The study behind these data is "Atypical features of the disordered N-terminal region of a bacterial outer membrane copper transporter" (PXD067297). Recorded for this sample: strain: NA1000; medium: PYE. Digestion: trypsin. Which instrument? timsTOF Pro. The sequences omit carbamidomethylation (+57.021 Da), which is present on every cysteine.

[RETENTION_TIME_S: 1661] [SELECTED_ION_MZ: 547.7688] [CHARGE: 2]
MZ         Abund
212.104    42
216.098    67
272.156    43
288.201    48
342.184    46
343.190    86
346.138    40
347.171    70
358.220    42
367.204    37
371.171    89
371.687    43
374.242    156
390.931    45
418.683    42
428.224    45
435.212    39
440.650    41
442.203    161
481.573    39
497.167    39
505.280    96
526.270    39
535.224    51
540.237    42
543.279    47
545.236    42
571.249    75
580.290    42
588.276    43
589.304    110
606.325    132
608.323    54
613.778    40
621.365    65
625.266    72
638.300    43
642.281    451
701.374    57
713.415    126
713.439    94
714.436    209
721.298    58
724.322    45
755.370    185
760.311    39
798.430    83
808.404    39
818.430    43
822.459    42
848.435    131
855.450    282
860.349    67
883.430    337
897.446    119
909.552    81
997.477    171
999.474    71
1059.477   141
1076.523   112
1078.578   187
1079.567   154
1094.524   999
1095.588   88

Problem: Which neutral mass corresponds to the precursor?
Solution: The value is 1093.523 Da, the product of (m/z − 1.00728) and 2.

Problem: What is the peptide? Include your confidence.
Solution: PNYNTMGVAK - 0.99

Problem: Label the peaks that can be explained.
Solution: prec (1094.52); y8 (883.43); y9 (997.48); y4 (374.24); y6 (606.33); y6-NH3 (589.30); y5 (505.28); a3 (347.17); b8-NH3 (860.35); b6 (721.30); b2 (212.10); b7-H2O (760.31)